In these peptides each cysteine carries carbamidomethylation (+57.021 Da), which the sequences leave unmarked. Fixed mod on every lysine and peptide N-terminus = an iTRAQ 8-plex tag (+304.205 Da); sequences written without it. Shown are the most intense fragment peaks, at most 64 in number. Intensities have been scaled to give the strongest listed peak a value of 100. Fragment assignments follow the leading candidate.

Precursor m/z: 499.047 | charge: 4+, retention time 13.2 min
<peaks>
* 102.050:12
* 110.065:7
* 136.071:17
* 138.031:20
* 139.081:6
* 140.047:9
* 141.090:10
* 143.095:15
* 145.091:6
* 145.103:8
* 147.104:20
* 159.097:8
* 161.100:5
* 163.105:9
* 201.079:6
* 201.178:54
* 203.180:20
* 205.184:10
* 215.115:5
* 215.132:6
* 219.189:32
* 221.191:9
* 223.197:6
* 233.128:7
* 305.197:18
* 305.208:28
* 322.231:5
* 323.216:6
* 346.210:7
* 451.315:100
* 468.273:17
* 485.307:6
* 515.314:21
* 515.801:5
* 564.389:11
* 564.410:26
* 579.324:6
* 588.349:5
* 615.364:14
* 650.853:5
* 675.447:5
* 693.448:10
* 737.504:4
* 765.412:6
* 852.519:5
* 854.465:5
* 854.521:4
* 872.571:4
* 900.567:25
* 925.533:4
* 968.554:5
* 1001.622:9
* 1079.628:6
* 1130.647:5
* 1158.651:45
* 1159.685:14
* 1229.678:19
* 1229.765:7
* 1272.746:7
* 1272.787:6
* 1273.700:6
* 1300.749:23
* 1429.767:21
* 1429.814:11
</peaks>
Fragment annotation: 451.315: y1, 468.273: b1, 515.314: b3 2+, 564.410: y2, 615.364: b5 2+, 675.447: y3-H2O, 693.448: y3, 872.571: a2, 900.567: b2, 1001.622: a3, 1158.651: b4, 1229.678: b5, 1300.749: b6, 1429.767: b7
First choice: YKEEAAELK [99%]
Modifications: only the fixed ones
Molecular formula: C69[13C]21H149N20[15N]3O26
Calculated mass: 1992.1660 Da
Share of listed intensity explained: 40%
Bond coverage: 8 of 8
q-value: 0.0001
Neutral mass: 1992.159 Da

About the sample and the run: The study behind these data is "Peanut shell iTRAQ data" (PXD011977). The sample comes from Arachis hypogaea. Recorded for this sample: run type: fraction series; material: shell; extract: high-pH reversed-phase peptide fraction; itraq channels: mixed treatment conditions. Protein digestion was performed with trypsin. Instrument: TripleTOF 5600.